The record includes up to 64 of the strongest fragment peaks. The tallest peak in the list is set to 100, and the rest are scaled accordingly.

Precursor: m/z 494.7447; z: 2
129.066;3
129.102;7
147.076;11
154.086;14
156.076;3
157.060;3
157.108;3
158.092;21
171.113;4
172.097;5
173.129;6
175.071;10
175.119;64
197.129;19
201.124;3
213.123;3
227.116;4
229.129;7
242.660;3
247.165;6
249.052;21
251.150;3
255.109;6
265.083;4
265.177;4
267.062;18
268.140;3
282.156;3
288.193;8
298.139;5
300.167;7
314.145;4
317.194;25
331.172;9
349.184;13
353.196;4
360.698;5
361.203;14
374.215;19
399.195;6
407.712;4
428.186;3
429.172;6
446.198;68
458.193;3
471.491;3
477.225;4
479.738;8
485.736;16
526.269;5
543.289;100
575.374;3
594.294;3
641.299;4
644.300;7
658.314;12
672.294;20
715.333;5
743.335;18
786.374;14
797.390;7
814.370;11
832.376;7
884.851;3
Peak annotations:
y1+ +R: 175.12
y3+ +AA: 317.19
y5+ +PE: 543.29
y6+ +D: 658.31
y7++ +R: 407.71
b2+ +SS: 175.07
b3+ +R: 331.17
b4+ +D: 446.20
b6+ +PE: 672.29
b7+ +A: 743.34
b8+ +A: 814.37
y1-H2O+: 157.11
y1-NH3+: 158.09
y2-NH3+: 229.13
y3-NH3+: 300.17
y7-NH3+: 797.39
y7-NH3++: 399.20
b2-H2O+: 157.06
b3-NH3+: 314.15
b4-H2O+: 428.19
b4-NH3+: 429.17
a2+: 147.08
a6+: 644.30
a7+: 715.33
a8+: 786.37
p-H2O++: 485.74
int PEA: 298.14
Proposed sequence: SSRDPEAAR
Chance of being right: 0.99
Mods: none
Monoisotopic mass: 987.4734 Da
Precursor mass error: +1.5 ppm
Intensity explained: 66%
Neutral mass: 987.475 Da

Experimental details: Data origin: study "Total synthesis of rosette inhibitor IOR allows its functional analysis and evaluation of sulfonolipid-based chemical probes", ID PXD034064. The study examines the function and protein binding partners of the bacterial sulfonolipid IOR-1A, an inhibitor of rosette formation in the choanoflagellate Salpingoeca rosetta. Synthetic photoaffinity IOR probes were applied to live cells or lysates of S. rosetta and of the bacteria Algoriphagus machipongonensis and Echinicola pacifica. After UV crosslinking, probe-bound proteins were enriched and identified by chemical proteomics. Protein cleavage by trypsin.